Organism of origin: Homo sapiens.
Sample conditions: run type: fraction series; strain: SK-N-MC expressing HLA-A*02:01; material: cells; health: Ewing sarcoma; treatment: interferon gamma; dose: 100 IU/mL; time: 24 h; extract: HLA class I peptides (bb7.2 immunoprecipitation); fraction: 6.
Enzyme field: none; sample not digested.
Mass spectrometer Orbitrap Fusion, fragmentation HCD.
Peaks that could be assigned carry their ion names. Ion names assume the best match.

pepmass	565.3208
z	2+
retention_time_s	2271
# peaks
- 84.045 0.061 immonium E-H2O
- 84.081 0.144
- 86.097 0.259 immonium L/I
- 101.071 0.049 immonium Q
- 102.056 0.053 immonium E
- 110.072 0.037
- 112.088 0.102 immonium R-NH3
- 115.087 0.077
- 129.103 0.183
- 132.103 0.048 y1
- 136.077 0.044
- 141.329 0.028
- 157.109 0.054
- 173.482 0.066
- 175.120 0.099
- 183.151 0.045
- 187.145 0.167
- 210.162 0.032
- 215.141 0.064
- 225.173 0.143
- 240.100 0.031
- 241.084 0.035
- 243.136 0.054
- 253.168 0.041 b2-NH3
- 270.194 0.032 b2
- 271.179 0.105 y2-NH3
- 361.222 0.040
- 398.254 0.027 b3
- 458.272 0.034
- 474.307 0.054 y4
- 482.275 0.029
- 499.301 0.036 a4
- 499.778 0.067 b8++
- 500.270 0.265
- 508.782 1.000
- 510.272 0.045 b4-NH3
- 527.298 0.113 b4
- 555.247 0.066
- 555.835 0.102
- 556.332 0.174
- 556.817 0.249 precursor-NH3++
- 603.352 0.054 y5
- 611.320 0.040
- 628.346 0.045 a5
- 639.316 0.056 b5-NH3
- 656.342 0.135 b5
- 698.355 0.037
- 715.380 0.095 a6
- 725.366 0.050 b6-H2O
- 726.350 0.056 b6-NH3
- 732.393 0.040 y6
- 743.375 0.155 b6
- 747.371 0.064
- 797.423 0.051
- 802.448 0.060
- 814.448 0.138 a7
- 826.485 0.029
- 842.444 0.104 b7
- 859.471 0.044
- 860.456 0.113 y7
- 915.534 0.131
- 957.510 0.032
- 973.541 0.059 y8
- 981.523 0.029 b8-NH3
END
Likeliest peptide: RLQEESVRL, 0.99
Elemental formula: C47H84N16O16
Mass error: +1.7 ppm
Explained intensity: 41%
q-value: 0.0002
From protein: Polypeptide N-acetylgalactosaminyltransferase 12 (GALNT12, Q8IXK2)
Location: 92-100